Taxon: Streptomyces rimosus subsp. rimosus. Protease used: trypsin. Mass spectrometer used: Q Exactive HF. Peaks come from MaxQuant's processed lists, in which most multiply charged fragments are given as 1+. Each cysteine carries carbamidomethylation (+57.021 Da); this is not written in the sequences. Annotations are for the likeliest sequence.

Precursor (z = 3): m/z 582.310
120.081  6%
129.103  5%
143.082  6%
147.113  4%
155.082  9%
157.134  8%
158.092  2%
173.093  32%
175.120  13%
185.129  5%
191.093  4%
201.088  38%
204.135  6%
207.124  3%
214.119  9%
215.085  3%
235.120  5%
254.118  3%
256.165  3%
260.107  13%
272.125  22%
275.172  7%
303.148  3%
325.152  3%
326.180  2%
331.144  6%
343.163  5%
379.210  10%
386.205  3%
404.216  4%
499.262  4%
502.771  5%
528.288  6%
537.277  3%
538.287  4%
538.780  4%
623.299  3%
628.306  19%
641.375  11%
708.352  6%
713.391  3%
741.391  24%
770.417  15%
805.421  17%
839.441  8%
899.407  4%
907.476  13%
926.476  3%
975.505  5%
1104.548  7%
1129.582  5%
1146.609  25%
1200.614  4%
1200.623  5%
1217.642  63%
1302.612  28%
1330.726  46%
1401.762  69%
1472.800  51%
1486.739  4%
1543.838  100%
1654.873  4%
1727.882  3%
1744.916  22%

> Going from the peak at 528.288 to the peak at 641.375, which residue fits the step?
The observed gap, 113.087, agrees with the residue mass of leucine or isoleucine (L/I), 113.084.

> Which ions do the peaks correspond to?
y1 +R 175.120, y5 528.288, y6 +L 641.375, y7 +E 770.417, y8 +H 907.476, y9^2+ +P 502.771, b4 499.262, b5 +E 628.306, b6 +I 741.391, b8 +PH 975.505, b9 +E 1104.548, b10 +L 1217.642, y1-NH3 158.092, y3-NH3 326.180, b10-NH3 1200.614, a6 713.391, p 1744.916

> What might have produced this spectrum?
NRLDEIPHELANPAR, 99%

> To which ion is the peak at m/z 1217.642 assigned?
m/z 1217.642 represents b10, namely the first 10 residues (NRLDEIPHEL), charge 1+.